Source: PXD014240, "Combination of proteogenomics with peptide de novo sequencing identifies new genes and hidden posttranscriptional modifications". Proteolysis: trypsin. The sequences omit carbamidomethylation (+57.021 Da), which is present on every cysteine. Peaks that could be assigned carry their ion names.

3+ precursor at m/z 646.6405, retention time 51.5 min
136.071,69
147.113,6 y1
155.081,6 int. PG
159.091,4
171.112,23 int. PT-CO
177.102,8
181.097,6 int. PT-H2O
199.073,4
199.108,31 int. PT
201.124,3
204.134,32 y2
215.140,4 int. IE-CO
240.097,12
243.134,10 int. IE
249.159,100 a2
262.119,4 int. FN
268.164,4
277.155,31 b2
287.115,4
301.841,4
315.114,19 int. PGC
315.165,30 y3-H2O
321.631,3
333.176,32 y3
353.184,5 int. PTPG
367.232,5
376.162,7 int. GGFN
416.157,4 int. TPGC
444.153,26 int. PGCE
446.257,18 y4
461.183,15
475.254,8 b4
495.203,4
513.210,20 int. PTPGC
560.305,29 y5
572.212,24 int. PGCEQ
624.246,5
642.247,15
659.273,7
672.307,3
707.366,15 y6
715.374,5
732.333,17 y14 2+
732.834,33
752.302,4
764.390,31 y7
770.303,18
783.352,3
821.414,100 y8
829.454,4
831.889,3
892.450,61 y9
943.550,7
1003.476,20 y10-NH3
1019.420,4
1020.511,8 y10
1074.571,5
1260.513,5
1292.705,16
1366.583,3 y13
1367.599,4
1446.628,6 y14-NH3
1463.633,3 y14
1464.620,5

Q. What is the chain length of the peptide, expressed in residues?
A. 18 residues long.

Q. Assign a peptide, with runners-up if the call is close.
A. LYPTPGCEQAGGFNIEGK [confident, 99%]

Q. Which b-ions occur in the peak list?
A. b2 and b4.

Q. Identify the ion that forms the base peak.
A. The identity of the m/z 249.159 peak is a2: the first 2 residues (LY), charge 1+, minus CO.

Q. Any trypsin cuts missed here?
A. None were missed.